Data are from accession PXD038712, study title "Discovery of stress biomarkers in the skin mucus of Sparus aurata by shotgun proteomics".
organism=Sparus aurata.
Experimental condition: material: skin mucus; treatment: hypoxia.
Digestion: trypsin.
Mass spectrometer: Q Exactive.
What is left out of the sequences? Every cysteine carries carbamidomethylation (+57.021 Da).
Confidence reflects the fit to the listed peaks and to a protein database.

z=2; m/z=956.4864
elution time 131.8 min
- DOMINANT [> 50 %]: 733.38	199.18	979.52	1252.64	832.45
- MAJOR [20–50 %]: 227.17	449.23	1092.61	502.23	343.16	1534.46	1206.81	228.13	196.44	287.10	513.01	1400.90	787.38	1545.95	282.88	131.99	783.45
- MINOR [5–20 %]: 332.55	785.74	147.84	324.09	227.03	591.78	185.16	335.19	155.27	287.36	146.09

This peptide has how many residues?
Its length is 17 residues.

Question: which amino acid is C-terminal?
Lysine (K)

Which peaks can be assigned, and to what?
199.18 [a2], 227.17 [b2], 228.13 [internal IN], 287.10 [internal NDG], 335.19 [y3], 343.16 [internal IND], 449.23 [y4], 733.38 [y7], 832.45 [y8], 979.52 [y9], 1092.61 [y10], 1252.64 [y11]

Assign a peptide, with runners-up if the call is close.
LINDGFCLFVGNLNTSK [99%]

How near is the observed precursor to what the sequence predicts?
The theoretical value, m/z 956.4853, yields a relative error of +1.2 ppm.

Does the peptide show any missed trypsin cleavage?
It has none.

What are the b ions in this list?
b2.

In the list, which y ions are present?
y3, y4, y7, y8, y9, y10 and y11.